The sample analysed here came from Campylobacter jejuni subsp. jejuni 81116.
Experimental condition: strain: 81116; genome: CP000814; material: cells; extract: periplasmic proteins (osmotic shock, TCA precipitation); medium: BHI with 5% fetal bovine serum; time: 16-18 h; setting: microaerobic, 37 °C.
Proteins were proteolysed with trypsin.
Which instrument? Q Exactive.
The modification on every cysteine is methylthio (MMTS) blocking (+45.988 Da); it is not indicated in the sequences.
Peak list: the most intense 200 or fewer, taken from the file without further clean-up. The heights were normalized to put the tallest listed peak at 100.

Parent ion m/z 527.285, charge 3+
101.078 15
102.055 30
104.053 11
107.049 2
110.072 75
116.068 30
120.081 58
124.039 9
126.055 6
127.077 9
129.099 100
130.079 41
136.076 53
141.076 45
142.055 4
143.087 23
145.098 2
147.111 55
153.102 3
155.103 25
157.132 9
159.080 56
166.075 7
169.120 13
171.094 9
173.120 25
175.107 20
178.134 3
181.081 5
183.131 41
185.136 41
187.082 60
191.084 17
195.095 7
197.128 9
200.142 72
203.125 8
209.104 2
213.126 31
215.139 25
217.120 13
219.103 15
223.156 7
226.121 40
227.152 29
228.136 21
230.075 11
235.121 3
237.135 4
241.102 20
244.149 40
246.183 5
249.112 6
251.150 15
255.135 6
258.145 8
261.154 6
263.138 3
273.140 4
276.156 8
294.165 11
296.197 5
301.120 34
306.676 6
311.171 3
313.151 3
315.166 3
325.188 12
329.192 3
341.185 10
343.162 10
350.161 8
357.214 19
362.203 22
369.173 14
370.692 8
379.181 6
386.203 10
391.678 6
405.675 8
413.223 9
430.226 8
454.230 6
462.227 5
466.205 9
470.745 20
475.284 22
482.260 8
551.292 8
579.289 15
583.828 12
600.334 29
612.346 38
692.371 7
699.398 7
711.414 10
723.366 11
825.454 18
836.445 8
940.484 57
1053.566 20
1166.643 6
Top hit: GENIIIDNVHLSGAK
Estimated confidence: very strong
Could also be: n/a
Chemical formula: C68H114N20O23
Monoisotopic mass: 1578.8366 Da
Share of listed intensity explained: 23%
Measured neutral mass: 1578.833 Da
Residues the ladder does not order: G1-I4, S12-A14
Fragment annotation:
Imm-E 102.055
Imm-H 110.072
y(1) 147.111
y(3)-17 258.145
y(6)^2 306.676
int. IDN 343.162
y(4) 362.203
y(9)-17^2 462.227
int. DNVH 466.205
y(9)^2 470.745
y(5) 475.284
y(11)^2 583.828
y(6) 612.346
y(7) 711.414
y(8) 825.454
y(9) 940.484
y(10) 1053.566
y(11) 1166.643